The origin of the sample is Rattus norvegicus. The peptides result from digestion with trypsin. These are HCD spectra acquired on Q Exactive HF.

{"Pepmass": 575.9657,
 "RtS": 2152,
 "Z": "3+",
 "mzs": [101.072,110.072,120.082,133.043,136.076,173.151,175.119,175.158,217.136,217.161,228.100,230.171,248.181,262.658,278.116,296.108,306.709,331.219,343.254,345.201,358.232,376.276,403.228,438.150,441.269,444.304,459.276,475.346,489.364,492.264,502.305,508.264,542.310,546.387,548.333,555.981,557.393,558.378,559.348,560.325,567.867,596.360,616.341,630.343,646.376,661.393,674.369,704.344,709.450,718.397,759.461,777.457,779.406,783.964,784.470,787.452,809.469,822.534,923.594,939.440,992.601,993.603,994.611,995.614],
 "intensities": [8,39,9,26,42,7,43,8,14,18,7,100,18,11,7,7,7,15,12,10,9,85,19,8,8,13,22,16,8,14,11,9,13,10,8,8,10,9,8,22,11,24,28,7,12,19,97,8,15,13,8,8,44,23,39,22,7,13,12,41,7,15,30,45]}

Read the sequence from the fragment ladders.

With m/z 575.9657 and charge 3+, the precursor has a neutral mass of 1724.875 Da.

y fragments, read from the C-terminus, starting with one water and one proton (19.018):
y1 175.119: +156.101 = R
y3 403.228: +228.109 = a gap (could be D + L/I, or E + V, or M + P, in either order)
y4 502.305: +99.077 = V
y5 616.341: +114.036 = N
y6 779.406: +163.065 = Y
y7 939.440: +160.034 = C(+57.02)
The last y ion falls 786.44 short of MH+, which corresponds to a gap of unknown composition

b series, N-terminal end first, starting from the mass of a proton (1.007):
b 358.232: +357.225 = a gap (could be Q, or A + G, after taking off the terminal +229.16, in either order)
b 459.276: +101.044 = T
b 560.325: +101.049 = T
b 674.369: +114.044 = N
b 787.452: +113.083 = L/I

Sequence with mass gaps: {357.225}TTNLC[Carbamidomethyl]YNV{228.109}R. L is written for L/I.

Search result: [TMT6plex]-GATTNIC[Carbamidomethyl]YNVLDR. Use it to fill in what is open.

357.225: [TMT6plex]-GA, 357.222 by calculation
228.109: LD, 228.111 by calculation
Its calculated mass is 1724.872 Da, and the precursor gives 1724.875.

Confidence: confident, 99%
Matched peaks: 230.171 [intact tag]; 674.369 [b5]; 779.406 [y6]; 175.119 [y1]; 136.076 [imm(Y)]; 939.440 [y7]; 616.341 [y5]; 133.043 [imm(C(cam))]; 459.276 [b3]; 787.452 [b6]; 560.325 [b4]; 403.228 [y3]; 542.310 [b4-H2O]; 646.376 [a5]; 502.305 [y4]; 358.232 [b2]; 441.269 [b3-H2O]; 759.461 [a6]